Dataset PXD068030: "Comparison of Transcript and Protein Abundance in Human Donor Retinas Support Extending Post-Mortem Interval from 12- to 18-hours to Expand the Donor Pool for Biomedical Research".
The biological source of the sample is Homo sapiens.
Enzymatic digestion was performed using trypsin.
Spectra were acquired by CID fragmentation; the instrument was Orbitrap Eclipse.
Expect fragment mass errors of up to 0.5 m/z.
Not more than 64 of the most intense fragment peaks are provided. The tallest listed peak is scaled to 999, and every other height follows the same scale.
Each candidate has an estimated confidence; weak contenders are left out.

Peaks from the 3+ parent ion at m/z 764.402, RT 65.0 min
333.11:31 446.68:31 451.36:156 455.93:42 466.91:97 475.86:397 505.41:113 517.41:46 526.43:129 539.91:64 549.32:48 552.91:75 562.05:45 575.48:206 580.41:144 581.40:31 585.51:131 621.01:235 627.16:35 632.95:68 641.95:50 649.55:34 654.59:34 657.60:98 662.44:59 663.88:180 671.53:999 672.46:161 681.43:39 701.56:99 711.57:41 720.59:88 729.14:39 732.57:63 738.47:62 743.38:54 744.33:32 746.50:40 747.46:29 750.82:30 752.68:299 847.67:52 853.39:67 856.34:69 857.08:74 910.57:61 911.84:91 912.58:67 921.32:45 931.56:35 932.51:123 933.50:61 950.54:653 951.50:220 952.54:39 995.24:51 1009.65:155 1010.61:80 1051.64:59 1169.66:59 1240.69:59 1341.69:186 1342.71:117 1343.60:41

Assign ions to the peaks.
y1 451.36, y6^2 475.86, b6^2 505.41, y7^2 526.43, b2 549.32, y8^2 562.05, y2 580.41, y2 13C 581.40, b7^2 585.51, b8^2 621.01, y9^2 641.95, b9-18^2 662.44, b9^2 671.53, y3 681.43, y4 738.47, b5 910.57, y6-18 932.51, y6 950.54, y6 13C 951.50, b6 1009.65, b6 13C 1010.61, y7 1051.64, b7 1169.66, b8 1240.69, b9 1341.69, b9 13C 1342.71

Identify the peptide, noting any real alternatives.
* (tmtpro)-MLPTYVC(cam)ATPDGTEK(tmtpro) (99%)